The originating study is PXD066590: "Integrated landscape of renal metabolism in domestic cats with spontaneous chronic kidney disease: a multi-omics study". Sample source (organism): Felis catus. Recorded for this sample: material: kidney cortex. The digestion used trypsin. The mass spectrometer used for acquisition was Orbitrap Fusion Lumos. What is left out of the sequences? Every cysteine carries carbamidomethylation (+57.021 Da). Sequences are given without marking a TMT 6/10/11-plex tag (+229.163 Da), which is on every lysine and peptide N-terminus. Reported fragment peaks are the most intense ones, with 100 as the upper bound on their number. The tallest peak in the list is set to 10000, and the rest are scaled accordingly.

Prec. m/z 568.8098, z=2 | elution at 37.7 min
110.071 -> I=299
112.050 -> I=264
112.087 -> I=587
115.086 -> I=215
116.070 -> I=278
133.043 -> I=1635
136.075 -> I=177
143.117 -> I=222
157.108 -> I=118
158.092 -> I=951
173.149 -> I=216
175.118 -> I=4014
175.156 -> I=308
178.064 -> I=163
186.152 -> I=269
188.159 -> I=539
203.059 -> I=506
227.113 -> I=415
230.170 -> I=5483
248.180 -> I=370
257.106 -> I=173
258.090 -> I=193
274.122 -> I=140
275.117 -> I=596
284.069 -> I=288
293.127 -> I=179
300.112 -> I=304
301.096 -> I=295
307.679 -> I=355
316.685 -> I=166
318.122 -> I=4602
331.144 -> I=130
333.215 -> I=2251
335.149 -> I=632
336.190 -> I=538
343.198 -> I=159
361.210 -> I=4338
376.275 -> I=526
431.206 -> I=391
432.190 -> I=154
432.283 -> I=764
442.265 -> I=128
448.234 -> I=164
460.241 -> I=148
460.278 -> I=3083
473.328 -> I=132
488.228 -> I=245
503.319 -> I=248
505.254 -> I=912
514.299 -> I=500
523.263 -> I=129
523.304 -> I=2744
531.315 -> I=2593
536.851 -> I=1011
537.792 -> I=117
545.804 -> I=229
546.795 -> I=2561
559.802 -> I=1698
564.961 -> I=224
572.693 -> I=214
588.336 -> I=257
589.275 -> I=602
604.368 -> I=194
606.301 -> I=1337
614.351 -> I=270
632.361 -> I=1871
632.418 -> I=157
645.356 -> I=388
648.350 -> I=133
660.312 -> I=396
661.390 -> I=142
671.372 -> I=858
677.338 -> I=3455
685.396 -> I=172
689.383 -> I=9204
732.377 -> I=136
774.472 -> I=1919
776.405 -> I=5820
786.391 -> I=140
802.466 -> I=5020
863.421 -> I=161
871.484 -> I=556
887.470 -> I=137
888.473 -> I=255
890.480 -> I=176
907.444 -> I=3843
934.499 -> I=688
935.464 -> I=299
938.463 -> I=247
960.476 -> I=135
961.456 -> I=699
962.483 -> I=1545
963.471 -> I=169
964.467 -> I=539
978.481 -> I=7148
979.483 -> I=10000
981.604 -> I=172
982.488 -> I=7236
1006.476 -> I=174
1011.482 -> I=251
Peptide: MVATGICR (0.99)
Mods: only the fixed ones; Chemical formula: C44[13C]4H86N13[15N]O13S2; Backbone bonds with an ion: 7 of 7; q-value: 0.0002; Protein: alcohol dehydrogenase (ADH1C, A0ABI7ZWV5); Protein's organism: Felis catus; Precursor neutral mass: 1135.605 Da; Order taken from the database: none
Fragment annotation: 689.38 -> b5, 776.41 -> y7, 230.17 -> cleaved tag, 802.47 -> b6, 318.12 -> y2-NH3, 361.21 -> b1, 175.12 -> y1, 677.34 -> y6, 460.28 -> b2, 531.32 -> b3, 333.22 -> a1, 774.47 -> a6, 632.36 -> b4, 559.80 -> p-H2O^2+, 133.04 -> immonium C(cam), 606.30 -> y5, 158.09 -> y1-NH3, 505.25 -> y4, 671.37 -> b5-H2O, 432.28 -> a2, 335.15 -> y2, 589.28 -> y5-NH3, 112.09 -> immonium R-NH3, 660.31 -> y6-NH3, 431.21 -> y3-NH3, 614.35 -> b4-H2O, 503.32 -> a3, 488.23 -> y4-NH3, 604.37 -> a4, 448.23 -> y3, 343.20 -> internal ATGI, 432.19 -> internal TGIC, 661.39 -> a5, 274.12 -> internal IC, 331.14 -> internal GIC, 442.27 -> b2-H2O, 157.11 -> y1-H2O